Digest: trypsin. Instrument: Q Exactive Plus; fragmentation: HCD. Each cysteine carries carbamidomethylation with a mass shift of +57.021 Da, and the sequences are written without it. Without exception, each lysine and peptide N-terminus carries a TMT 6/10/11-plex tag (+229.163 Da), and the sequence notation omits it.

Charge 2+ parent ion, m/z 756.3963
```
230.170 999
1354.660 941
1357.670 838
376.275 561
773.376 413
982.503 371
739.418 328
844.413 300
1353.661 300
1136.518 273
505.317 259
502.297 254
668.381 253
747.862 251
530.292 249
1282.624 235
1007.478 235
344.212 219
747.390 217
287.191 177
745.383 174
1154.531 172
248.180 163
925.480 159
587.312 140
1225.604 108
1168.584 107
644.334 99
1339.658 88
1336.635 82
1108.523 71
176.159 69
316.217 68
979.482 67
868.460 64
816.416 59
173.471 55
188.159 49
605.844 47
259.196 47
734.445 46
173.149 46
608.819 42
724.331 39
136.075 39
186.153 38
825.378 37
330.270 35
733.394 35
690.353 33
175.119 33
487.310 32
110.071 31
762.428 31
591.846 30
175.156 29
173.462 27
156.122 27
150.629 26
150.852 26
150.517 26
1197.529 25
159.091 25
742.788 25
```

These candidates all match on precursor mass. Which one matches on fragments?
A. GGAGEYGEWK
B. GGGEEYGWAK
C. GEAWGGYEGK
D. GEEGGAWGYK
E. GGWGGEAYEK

E fits best. In terms of matched b and y ions, the counts are 6 for A, 7 for B, 4 for C, 4 for D and 18 for E.

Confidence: secure
Explained peaks:
| m/z | ion |
|---|---|
| 136.075 | imm(Y) |
| 159.091 | imm(W) |
| 230.170 | intact tag |
| 259.196 | a1 |
| 287.191 | b1 |
| 316.217 | a2 |
| 344.212 | b2 |
| 376.275 | y1 |
| 487.310 | y2-H2O |
| 502.297 | a3 |
| 505.317 | y2 |
| 530.292 | b3 |
| 587.312 | b4 |
| 644.334 | b5 |
| 668.381 | y3 |
| 739.418 | y4 |
| 745.383 | a6 |
| 747.390 | p-H2O++ |
| 773.376 | b6 |
| 816.416 | a7 |
| 844.413 | b7 |
| 868.460 | y5 |
| 925.480 | y6 |
| 979.482 | a8 |
| 982.503 | y7 |
| 1007.478 | b8 |
| 1108.523 | a9 |
| 1136.518 | b9 |
| 1168.584 | y8 |
| 1225.604 | y9 |